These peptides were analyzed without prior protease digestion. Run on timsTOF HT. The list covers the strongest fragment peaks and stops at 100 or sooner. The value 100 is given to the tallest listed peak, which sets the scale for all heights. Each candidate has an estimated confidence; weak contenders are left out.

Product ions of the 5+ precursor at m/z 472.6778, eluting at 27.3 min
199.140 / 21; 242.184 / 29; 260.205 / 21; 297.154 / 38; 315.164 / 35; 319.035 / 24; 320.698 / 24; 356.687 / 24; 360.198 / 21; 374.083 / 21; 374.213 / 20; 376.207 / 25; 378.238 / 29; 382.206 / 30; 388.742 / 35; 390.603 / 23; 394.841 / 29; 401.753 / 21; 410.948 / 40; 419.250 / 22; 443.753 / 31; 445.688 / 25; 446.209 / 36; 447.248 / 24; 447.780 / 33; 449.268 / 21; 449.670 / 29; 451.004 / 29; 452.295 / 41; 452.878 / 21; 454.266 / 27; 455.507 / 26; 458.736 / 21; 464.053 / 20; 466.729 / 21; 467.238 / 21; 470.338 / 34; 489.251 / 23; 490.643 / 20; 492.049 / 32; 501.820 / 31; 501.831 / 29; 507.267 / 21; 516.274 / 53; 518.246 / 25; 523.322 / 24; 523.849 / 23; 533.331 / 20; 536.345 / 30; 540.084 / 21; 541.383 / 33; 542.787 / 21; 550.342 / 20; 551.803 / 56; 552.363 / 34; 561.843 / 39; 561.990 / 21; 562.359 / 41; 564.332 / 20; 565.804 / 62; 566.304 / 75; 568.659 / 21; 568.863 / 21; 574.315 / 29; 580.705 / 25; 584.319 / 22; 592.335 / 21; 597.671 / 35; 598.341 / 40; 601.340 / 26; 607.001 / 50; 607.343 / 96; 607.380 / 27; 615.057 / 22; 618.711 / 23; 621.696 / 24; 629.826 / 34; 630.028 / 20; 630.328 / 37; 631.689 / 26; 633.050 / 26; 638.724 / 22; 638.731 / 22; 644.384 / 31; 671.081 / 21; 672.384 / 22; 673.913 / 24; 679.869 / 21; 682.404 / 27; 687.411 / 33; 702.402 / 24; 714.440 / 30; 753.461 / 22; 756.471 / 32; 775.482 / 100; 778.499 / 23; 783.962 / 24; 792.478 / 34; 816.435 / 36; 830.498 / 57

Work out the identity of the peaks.
470.338 -> y4 | 775.482 -> y7 | 452.295 -> y8++ | 501.831 -> y9++ | 562.359 -> y15+++ | 615.057 -> y17+++ | 638.724 -> y18+++ | 682.404 -> y19+++ | 315.164 -> b3 | 446.209 -> b4 | 466.729 -> b9++ | 516.274 -> b10++ | 565.804 -> b11++ | 629.826 -> b12++ | 607.001 -> b17+++ | 297.154 -> b3-H2O | 507.267 -> b10-H2O++ | 566.304 -> b11++ 13C | 630.328 -> b12++ 13C

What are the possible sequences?
#1 (ac)-GSKMASATRVVQVVKPHAPLIK - 99%

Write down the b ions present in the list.
b3, b4, b9, b10, b11, b12 and b17.